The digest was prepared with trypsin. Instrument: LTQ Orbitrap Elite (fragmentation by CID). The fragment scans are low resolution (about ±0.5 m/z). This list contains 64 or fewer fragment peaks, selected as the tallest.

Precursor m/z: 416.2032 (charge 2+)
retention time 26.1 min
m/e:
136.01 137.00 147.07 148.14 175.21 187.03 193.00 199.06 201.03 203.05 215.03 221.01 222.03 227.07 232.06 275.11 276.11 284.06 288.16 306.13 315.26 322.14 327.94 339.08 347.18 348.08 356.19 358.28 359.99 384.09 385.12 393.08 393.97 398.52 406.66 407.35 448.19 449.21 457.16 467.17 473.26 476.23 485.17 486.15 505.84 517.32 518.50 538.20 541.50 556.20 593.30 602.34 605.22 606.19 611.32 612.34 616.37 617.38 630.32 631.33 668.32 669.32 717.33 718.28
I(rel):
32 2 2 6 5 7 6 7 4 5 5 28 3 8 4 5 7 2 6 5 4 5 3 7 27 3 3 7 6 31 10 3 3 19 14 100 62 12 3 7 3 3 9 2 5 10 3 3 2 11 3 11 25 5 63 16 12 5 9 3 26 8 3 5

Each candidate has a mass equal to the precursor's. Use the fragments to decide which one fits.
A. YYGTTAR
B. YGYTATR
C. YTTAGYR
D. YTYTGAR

Choice B (YGYTATR). Per candidate, the matched b and y ions number 6 for A, 11 for B, 3 for C and 4 for D.

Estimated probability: 0.99
Assigned peaks: 175.21 [y1]; 193.00 [a2]; 203.05 [b2-18]; 221.01 [b2]; 276.11 [y2]; 347.18 [y3]; 356.19 [a3]; 384.09 [b3]; 385.12 [b3 iso1]; 407.35 [parent-18^2+]; 448.19 [y4]; 449.21 [y4 iso1]; 457.16 [a4]; 467.17 [b4-18]; 485.17 [b4]; 486.15 [b4 iso1]; 538.20 [b5-18]; 556.20 [b5]; 593.30 [y5-18]; 611.32 [y5]; 612.34 [y5 iso1]; 668.32 [y6]; 669.32 [y6 iso1]